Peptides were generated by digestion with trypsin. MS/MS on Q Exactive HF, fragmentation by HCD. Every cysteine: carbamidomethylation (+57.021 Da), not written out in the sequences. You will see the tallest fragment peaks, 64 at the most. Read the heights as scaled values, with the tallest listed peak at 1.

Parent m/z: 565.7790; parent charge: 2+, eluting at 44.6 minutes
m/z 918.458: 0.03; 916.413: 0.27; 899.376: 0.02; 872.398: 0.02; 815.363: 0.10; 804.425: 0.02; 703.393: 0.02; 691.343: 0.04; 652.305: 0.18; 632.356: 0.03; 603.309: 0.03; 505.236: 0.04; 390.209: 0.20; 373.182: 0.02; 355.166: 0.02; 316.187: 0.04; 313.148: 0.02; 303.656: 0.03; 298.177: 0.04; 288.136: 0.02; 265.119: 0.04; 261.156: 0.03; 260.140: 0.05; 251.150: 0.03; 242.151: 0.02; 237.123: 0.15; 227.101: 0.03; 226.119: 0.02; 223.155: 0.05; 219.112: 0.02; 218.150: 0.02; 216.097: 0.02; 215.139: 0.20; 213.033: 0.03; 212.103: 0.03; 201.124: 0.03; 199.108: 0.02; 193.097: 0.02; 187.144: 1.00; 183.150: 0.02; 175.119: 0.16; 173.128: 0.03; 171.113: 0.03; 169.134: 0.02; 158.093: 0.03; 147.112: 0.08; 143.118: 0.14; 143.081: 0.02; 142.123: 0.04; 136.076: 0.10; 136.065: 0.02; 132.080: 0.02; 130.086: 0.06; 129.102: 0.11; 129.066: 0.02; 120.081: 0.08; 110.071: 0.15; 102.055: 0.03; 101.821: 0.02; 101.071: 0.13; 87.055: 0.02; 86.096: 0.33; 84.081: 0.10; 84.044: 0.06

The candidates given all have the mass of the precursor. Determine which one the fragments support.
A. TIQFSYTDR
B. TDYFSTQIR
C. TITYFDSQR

TITYFDSQR, candidate C. Looking at matched b and y ions, we get 3 for A, 1 for B and 8 for C.

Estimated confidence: 0.99
Ion assignments: 187.14: a(2)+, 86.10: immonium L/I, 916.41: y(7)+, 215.14: b(2)+, 390.21: y(3)+, 652.31: y(5)+, 175.12: y(1)+, 237.12: internal TY-CO, 101.07: immonium Q, 136.08: immonium Y, 815.36: y(6)+, 120.08: immonium F, 84.04: immonium Q-NH3, 265.12: internal TY, 505.24: y(4)+, 298.18: b(3)-H2O+, 316.19: b(3)+, 158.09: y(1)-NH3+, 373.18: y(3)-NH3+, 216.10: internal SQ